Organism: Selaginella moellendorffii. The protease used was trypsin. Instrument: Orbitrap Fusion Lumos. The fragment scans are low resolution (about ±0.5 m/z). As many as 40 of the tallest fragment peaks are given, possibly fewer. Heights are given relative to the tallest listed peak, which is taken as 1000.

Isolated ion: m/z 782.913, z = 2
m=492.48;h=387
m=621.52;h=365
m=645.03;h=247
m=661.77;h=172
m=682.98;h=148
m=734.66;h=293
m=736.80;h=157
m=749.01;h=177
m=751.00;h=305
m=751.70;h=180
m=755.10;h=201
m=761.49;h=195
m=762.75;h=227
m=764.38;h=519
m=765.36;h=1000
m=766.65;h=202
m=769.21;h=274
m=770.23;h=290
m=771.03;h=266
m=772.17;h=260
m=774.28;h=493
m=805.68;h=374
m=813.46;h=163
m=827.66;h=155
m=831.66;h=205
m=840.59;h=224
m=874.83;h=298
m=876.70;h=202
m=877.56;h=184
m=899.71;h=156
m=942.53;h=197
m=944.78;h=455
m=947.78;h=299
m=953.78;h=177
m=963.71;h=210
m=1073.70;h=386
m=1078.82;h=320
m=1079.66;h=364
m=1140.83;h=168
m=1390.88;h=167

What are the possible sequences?
  GAATSVMAAALEGFLR: secure, 99%

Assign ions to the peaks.
y4 at 492.48; y5 at 621.52; y6 at 734.66; y7 at 805.68; y8 at 876.70; y9 at 947.78; y10 at 1078.82; b10 at 831.66; b11 at 944.78; b12 at 1073.70; b15 at 1390.88; parent-H2O 2+ at 774.28

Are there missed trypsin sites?
None present.

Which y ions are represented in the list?
y4, y5, y6, y7, y8, y9 and y10.